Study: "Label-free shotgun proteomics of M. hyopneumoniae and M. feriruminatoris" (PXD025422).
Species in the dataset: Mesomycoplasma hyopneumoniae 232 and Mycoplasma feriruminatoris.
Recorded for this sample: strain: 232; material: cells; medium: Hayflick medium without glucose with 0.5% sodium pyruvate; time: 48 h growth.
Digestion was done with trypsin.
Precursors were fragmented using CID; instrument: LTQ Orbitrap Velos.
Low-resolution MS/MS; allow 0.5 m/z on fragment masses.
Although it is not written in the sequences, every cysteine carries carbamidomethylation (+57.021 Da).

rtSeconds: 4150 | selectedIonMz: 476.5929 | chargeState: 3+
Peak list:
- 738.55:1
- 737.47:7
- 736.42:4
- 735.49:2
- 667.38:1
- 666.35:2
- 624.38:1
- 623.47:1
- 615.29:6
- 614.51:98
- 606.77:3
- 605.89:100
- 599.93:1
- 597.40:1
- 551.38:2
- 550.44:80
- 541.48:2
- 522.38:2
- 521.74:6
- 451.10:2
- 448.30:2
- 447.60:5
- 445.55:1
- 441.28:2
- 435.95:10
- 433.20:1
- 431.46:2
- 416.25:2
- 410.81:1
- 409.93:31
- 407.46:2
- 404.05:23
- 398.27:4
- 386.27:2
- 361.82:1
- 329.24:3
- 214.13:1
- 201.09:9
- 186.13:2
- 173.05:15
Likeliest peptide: SLQGGN(+0.98)GFHIVGLK
Assignment confidence: good, 95%
Other possibilities: -
PTMs: deamidation on N6
Elemental formula: C64H102N18O19
Calculated mass: 1426.7569 Da
Intensity explained: 60%
Backbone bonds with an ion: 7 of 13
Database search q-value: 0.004
Protein match: DUF1410 domain-containing protein (mhp446, Q600K9)
Residues: 1877-1890
Taxon: Mesomycoplasma hyopneumoniae
Residues whose order the peaks leave open: G5-N6, H9-K14
Peaks accounted for: 173.05 (a2); 201.09 (b2); 329.24 (b3); 409.93 (y12³⁺); 435.95 (y8²⁺); 447.60 (y13³⁺); 521.74 (y10²⁺); 550.44 (y11²⁺); 614.51 (y12²⁺); 615.29 (b7); 666.35 (y6)